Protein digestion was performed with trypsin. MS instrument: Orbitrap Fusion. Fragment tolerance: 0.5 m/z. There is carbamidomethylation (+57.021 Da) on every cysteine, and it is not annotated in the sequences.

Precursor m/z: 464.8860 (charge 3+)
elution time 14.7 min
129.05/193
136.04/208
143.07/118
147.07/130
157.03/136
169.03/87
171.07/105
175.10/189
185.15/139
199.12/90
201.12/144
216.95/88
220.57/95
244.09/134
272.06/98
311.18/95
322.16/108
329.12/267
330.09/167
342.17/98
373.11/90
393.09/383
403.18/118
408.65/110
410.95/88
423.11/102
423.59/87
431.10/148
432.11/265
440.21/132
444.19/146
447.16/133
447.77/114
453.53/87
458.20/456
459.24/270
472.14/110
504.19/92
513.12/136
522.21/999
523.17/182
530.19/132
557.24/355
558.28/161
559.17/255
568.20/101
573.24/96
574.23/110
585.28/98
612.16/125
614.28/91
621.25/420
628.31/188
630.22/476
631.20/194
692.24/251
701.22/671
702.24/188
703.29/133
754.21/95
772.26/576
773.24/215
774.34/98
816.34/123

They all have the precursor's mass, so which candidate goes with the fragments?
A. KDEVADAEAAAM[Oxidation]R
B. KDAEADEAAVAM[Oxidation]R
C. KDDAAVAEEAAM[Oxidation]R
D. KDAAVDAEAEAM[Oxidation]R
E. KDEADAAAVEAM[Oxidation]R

Answer: E, KDEADAAAVEAM[Oxidation]R. The b and y ions that match come to 8 for A, 6 for B, 5 for C, 6 for D and 14 for E.

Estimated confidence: 0.99
Fragment matches: 175.10 is y1, 322.16 is y2, 393.09 is y3, 522.21 is y4, 621.25 is y5, 692.24 is y6, 244.09 is b2, 373.11 is b3, 444.19 is b4, 559.17 is b5, 630.22 is b6, 701.22 is b7, 772.26 is b8, 157.03 is y1-H2O, 504.19 is y4-H2O, 612.16 is b6-H2O, 523.17 is y4 iso1, 631.20 is b6 iso1, 702.24 is b7 iso1, 773.24 is b8 iso1